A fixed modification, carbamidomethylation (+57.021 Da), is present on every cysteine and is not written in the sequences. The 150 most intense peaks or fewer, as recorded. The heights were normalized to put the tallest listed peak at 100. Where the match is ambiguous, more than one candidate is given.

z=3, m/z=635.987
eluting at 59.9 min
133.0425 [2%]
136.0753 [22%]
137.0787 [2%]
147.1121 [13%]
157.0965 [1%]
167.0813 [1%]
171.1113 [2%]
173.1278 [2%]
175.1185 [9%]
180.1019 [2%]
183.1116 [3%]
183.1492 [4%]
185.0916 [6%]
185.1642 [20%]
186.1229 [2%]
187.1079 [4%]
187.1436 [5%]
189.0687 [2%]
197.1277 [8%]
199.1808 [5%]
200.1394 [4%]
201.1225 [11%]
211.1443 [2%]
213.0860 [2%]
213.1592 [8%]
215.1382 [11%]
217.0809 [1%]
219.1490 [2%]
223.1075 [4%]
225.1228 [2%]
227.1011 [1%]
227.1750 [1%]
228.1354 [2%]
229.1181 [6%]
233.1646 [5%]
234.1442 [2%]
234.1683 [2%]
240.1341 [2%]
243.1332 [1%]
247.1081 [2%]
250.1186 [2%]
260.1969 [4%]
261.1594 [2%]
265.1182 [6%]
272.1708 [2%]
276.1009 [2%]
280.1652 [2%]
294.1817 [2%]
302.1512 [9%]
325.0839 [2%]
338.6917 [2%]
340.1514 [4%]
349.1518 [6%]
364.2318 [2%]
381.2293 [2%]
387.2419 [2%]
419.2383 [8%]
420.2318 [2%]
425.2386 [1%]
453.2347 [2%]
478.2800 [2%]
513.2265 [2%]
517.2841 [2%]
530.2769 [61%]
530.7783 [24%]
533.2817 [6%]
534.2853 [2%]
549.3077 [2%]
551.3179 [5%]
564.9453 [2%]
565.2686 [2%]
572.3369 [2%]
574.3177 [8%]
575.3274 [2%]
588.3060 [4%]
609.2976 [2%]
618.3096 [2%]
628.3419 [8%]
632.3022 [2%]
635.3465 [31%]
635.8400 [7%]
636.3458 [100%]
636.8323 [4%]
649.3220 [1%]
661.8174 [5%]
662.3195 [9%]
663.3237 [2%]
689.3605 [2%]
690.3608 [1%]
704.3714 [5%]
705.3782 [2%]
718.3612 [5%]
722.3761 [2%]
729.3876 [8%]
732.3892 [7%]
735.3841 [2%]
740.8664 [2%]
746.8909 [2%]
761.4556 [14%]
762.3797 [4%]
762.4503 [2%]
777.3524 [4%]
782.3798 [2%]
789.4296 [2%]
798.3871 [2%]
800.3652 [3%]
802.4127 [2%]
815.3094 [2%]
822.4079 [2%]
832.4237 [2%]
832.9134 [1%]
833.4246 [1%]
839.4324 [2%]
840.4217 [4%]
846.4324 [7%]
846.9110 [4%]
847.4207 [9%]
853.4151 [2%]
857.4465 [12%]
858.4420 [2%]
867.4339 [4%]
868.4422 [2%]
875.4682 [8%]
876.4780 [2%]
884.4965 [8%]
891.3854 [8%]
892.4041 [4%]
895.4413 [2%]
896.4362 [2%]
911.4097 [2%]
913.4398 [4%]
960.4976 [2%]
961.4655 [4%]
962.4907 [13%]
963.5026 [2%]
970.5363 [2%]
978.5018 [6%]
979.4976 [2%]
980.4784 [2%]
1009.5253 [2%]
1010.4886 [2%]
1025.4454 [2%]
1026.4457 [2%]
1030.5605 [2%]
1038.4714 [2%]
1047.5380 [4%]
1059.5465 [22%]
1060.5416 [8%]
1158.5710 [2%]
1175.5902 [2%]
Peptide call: EIDLLM(+15.99)QSLDGTPDKSK - 99%
Calculated mass: 1904.9401 Da | Matched intensity: 15% | Source protein: Enolase (A0A7M7H5E7) | Location: 90-106 | Species: Nasonia vitripennis | Order not shown by the fragments: E1-I2, D3-L4, G11-T12, P13-K15
Assignments: b9 (1059.55), y1 (147.11), a2 (215.14), y8 (847.42), b9+i (1060.54), y5 (574.32), y7 (732.39), y13^2 (718.36), y12^2 (661.82), y11^2 (588.31), y10 (1047.54), b3-18 (340.15), y15^2 (832.42), y2 (234.14), y9 (960.50), y11 (1175.59), b4-18 (453.23), b2-18 (225.12), y11-17 (1158.57), b2 (243.13)

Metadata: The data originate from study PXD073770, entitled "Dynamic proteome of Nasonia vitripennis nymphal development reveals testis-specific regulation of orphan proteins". Sampled organism(s): Nasonia vitripennis. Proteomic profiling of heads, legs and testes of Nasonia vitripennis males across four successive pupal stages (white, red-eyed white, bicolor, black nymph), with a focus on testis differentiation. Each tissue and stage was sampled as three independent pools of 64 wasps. Protein cleavage by trypsin. Spectra were acquired on Q Exactive HF.